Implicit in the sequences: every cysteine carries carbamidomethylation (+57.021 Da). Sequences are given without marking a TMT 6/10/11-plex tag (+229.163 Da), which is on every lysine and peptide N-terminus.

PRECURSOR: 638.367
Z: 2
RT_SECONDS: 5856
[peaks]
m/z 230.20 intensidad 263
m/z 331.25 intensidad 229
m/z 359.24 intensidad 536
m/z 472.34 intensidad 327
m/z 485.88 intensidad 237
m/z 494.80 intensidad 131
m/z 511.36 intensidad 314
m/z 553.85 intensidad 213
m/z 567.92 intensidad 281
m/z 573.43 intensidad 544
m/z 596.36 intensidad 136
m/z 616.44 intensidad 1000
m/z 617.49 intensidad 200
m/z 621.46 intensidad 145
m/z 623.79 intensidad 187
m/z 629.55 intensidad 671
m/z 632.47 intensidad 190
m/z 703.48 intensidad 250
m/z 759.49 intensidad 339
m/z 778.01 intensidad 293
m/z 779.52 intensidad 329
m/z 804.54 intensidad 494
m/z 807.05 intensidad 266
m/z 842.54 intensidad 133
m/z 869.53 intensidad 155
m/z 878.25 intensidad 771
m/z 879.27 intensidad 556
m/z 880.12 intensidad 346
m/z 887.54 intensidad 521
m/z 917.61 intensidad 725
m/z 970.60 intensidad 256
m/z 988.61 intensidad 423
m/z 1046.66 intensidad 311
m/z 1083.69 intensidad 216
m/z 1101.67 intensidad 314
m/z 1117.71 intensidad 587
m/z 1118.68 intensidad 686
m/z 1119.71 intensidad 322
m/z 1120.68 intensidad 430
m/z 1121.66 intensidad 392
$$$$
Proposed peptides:
1) EITWQTLR, probability 99%
Theoretical neutral mass: 1274.7186 Da
Explained intensity: 41%
Cleavages seen: 7 of 7
From protein: Bridge-like lipid transfer protein family member 3A (BLTP3A, Q6BDS2)
Location: 182-189
Species: Homo sapiens
Precursor neutral mass: 1274.719 Da
Residues whose order the peaks leave open: none
Peak labels:
a1: 331.25
b1: 359.24
b2: 472.34
b3: 573.43
precursor-H2O^2+: 629.55
y5: 703.48
b4: 759.49
y6: 804.54
b5-H2O: 869.53
b5: 887.54
y7: 917.61
b6-H2O: 970.60
b6: 988.61
b7-H2O: 1083.69
b7: 1101.67

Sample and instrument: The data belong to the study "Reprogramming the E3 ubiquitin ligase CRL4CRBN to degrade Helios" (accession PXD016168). Sample species: Homo sapiens. Digestion was done with trypsin. Data were collected with CID fragmentation on Orbitrap Fusion Lumos. Fragment tolerance: 0.5 m/z.